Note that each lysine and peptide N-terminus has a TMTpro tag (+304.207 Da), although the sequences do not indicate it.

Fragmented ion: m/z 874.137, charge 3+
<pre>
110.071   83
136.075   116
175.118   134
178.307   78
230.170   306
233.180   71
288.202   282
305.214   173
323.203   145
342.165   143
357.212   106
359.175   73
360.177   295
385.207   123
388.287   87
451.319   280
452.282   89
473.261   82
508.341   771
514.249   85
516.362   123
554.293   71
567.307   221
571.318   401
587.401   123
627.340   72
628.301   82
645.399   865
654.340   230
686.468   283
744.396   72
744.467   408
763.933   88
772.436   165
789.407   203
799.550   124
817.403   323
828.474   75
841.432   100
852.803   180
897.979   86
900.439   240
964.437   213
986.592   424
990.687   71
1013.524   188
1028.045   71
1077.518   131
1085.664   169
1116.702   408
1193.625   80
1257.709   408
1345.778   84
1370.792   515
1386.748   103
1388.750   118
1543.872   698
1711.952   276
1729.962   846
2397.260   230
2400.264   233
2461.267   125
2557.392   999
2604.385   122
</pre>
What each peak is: 175.118 is y1+; 288.202 is y2+; 571.318 is y5+; 1116.702 is y7+; 1345.778 is y9+; 1543.872 is y11+; 772.436 is y11++; 452.282 is b1+; 567.307 is b2+; 654.340 is b3+; 817.403 is b4+; 964.437 is b5+; 1077.518 is b6+; 554.293 is y5-NH3+; 986.592 is y6-NH3+; 763.933 is y11-NH3++; 900.439 is b5-CH4SO+; 1013.524 is b6-CH4SO+; 789.407 is a4+; 852.803 is prec-CH4SO+++; 136.075 is immonium Y; 305.214 is whole tag
Top candidate: FDSYM[+15.9949]IPTNDLKPGELR
Reliability: confident
Elemental formula: C105[13C]14H188N24[15N]4O35S
Theoretical neutral mass: 2619.3864 Da
Bond coverage: 11 of 16
Neutral mass: 2619.389 Da
Peptide ends: one end was not made by the enzyme
Residues the ladder does not order: P7-T8, N9-D10, L11-K12, P13-E15

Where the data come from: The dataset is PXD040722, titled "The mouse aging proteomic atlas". Species sampled: Mus musculus. Cleavage enzyme: trypsin. The instrument was Orbitrap Fusion Lumos.